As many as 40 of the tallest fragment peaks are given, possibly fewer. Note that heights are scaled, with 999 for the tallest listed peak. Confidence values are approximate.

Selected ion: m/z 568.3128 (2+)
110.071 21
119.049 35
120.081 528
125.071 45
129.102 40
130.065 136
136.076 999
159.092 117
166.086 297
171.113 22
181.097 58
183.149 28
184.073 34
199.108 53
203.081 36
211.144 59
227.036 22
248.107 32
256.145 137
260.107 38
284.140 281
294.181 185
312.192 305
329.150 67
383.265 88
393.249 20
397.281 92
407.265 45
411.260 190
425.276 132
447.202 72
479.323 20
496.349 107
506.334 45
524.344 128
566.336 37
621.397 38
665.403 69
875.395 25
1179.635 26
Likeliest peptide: LPTLVPWYF (prob. 99%)
Mods: none
Calculated monoisotopic mass: 1134.6114 Da
Error: -0.3 ppm
Share of listed intensity explained: 85%
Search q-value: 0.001
Organism: Homo sapiens
Precursor neutral mass: 1134.611 Da
Identified fragments: 136.076 imm(Y) | 120.081 imm(F) | 312.192 b3 | 166.086 y1 | 284.140 PW internal | 411.260 PTLV internal | 294.181 b3-H2O | 256.145 PW-CO internal | 425.276 b4 | 524.344 b5 | 159.092 imm(W) | 496.349 a5 | 397.281 a4 | 447.202 PWY internal | 329.150 y2 | 211.144 b2 | 181.097 PT-H2O internal | 199.108 PT internal | 506.334 b5-H2O | 407.265 b4-H2O | 621.397 b6 | 183.149 a2 | 171.113 PT-CO internal

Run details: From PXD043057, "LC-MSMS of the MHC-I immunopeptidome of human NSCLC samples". The sample material stems from Homo sapiens. No protease step here; the peptides were measured undigested. Note that the instrument was orbitrap.